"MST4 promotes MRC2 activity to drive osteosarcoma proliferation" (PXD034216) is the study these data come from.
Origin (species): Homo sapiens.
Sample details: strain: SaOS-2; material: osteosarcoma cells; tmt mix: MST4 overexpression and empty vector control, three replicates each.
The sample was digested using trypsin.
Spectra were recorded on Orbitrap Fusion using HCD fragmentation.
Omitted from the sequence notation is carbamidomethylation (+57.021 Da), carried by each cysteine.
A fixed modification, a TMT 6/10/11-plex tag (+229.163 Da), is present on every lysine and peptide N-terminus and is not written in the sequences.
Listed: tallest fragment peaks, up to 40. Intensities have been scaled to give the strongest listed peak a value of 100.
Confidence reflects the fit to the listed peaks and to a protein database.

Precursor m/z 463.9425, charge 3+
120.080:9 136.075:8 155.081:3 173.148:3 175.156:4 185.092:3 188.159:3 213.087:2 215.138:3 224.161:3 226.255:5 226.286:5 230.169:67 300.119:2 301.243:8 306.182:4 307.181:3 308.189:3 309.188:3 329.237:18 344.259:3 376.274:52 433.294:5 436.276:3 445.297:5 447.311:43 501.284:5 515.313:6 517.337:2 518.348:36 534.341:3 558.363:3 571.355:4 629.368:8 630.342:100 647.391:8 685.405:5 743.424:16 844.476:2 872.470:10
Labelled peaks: y2(2+) (224.161), cleaved tag (230.169), a1 (301.243), b1 (329.237), y1 (376.274), y2 (447.311), b2 (515.313), y3 (518.348), b3 (630.342), y4 (647.391), b4 (743.424), a5 (844.476), b5 (872.470)
Match: VWDLEAAK [0.99]
Modifications: only the fixed ones
Molecular formula: C59[13C]8H106N12[15N]2O17
Bonds covered: 7 of 7
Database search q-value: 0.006
Organism: Homo sapiens
Neutral mass: 1388.806 Da